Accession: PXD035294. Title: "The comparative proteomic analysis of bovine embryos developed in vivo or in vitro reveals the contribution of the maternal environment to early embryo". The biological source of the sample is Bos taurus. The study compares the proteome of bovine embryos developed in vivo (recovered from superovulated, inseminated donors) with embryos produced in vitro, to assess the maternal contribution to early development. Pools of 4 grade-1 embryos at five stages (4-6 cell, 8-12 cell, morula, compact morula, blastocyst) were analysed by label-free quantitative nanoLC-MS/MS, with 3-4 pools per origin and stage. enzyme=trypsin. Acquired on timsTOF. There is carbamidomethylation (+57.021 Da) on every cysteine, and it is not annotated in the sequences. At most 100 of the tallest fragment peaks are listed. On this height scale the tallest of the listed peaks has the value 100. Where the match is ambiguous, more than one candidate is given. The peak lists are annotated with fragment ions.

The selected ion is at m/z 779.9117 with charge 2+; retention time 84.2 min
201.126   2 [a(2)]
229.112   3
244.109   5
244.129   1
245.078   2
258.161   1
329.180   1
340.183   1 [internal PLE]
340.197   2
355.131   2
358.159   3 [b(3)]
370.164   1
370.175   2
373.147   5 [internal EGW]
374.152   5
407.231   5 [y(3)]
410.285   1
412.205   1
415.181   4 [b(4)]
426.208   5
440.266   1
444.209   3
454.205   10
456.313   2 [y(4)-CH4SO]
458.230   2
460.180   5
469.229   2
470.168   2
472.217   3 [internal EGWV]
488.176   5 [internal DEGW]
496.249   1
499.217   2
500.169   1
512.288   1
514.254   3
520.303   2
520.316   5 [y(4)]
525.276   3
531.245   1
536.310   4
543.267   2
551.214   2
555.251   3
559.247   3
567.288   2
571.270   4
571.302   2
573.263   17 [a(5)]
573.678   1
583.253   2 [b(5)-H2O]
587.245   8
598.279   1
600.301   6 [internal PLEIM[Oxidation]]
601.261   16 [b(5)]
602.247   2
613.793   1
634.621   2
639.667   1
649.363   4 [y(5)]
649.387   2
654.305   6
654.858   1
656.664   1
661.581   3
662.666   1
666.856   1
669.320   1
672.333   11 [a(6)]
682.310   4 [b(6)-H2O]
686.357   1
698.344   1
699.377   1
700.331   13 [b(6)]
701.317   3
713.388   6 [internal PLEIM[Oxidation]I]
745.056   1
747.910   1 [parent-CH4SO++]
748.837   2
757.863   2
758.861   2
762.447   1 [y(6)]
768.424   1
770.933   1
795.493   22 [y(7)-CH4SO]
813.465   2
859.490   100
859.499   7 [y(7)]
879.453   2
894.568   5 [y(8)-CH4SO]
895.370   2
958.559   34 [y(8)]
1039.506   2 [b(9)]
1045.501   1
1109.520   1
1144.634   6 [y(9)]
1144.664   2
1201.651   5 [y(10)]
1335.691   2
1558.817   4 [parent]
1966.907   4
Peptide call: LDEGWVPLEIM[Oxidation]IK (0.99)
Mods: oxidation on M11
Calculated monoisotopic mass: 1557.8113 Da
Precursor error: -1.6 ppm
Intensity explained: 44%
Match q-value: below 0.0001
Precursor neutral mass: 1557.809 Da
Order taken from the database: L1-E3, M11-K13